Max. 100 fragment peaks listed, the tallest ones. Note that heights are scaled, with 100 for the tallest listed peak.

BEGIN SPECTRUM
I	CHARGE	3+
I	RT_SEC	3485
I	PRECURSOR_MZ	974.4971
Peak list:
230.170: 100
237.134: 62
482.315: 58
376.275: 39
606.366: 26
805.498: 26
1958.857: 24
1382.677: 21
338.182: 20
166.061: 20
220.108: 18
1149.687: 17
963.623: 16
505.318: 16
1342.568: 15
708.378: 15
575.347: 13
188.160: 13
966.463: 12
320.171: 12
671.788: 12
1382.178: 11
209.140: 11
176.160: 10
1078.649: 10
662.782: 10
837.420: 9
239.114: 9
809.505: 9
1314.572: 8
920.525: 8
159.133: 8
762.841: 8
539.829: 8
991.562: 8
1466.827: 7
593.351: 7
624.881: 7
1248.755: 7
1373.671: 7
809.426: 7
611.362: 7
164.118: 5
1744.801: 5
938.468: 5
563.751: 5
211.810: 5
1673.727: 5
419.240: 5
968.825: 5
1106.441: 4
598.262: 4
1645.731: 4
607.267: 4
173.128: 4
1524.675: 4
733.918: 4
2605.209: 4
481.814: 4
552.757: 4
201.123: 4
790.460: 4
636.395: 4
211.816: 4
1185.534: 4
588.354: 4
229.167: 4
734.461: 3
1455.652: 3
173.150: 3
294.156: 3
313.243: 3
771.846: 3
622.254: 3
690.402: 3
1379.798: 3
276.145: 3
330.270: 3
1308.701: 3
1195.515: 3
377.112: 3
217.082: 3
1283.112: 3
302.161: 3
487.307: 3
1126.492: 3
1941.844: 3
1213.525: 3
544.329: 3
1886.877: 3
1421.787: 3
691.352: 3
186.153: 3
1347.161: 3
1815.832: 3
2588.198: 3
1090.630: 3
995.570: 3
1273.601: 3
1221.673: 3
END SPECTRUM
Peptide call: VHTVRDEEC[Carbamidomethyl]SELSMVADK[TMT6plex]TEK[TMT6plex] (prob. 99%)
Modified residues: carbamidomethylation on C9, a TMT 6/10/11-plex tag on K18 and a TMT 6/10/11-plex tag on K21
Chemical formula: C116[13C]8H207N31[15N]2O43S2
Intensity explained: 72%
Fragment assignments:
* 376.275 = y1
* 505.318 = y2
* 606.366 = y3
* 963.623 = y4
* 482.315 = y4 2+
* 1078.649 = y5
* 539.829 = y5 2+
* 1149.687 = y6
* 575.347 = y6 2+
* 1248.755 = y7
* 624.881 = y7 2+
* 1379.798 = y8
* 690.402 = y8 2+
* 1466.827 = y9
* 733.918 = y9 2+
* 790.460 = y10 2+
* 237.134 = b2
* 338.182 = b3
* 593.351 = b5
* 708.378 = b6
* 837.420 = b7
* 966.463 = b8
* 1126.492 = b9
* 563.751 = b9 2+
* 1213.525 = b10
* 607.267 = b10 2+
* 1342.568 = b11
* 671.788 = b11 2+
* 1455.652 = b12
* 771.846 = b13 2+
* 1673.727 = b14
* 1958.857 = b17
* 1273.601 = b20 2+
* 487.307 = y2-H2O
* 588.354 = y3-H2O
* 320.171 = b3-H2O
* 419.240 = b4-H2O
* 691.352 = b6-NH3
* 1195.515 = b10-H2O
* 598.262 = b10-H2O 2+
* 662.782 = b11-H2O 2+
* 1524.675 = b13-H2O
* 762.841 = b13-H2O 2+
* 1941.844 = b17-NH3
* 209.140 = a2
* 809.426 = a7
* 938.468 = a8
* 1185.534 = a10
* 1314.572 = a11
* 1645.731 = a14
* 968.825 = p-NH3 3+
* 173.128 = internal TV-CO
* 201.123 = internal TV
* 217.082 = internal SE
* 239.114 = internal HT
* 377.112 = internal EC[Carbamidomethyl]S
* 544.329 = internal ADK[TMT6plex]
* 230.170 = intact tag

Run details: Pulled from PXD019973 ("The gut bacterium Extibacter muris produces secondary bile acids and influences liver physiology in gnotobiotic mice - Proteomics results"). The biological material was derived from Mus musculus. Experimental condition: material: liver. Proteins were subjected to digestion with trypsin. The measurements were made on Q Exactive HF.